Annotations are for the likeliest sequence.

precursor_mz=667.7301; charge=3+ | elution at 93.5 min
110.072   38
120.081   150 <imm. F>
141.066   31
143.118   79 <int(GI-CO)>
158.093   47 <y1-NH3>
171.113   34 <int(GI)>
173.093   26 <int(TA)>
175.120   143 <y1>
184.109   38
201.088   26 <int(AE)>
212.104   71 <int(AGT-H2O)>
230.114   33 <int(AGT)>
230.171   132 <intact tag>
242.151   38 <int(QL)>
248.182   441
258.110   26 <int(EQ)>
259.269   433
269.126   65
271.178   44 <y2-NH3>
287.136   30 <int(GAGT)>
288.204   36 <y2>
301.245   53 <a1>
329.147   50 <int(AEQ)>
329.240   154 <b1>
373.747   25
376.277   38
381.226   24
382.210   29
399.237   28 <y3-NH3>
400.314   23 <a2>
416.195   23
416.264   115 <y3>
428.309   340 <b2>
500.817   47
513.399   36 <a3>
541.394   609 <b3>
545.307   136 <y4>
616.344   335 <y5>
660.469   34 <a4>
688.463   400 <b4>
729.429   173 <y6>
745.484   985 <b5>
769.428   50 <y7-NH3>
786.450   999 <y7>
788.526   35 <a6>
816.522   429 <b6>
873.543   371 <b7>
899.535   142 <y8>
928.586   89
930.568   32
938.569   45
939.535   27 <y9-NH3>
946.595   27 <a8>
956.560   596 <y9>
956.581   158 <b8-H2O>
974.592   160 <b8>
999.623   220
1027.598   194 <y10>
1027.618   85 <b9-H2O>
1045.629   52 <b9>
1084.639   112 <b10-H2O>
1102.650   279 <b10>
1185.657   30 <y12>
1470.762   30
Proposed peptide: [TMT6plex]-VVIFGAGTAGIGIAEQLR
Assignment confidence: almost certain
Not ruled out: none in contention
Formula: C88[13C]4H154N23[15N]O25
Theoretical neutral mass: 2000.1622 Da
Error: +3.2 ppm
Backbone bonds with an ion: 17 of 17
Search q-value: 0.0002
Protein: NAD-dependent malic enzyme 3 (malS, O34389)
Taxon: Bacillus subtilis
Residues the ladder does not order: none

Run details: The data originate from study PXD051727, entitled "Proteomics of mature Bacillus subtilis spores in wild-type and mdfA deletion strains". Sample organism: Bacillus subtilis PY79. Experimental condition: strain: PY79; material: mature spores; extract: high pH reversed-phase peptide fraction; fraction: 8. The protease here was trypsin. The instrument used was Orbitrap Fusion.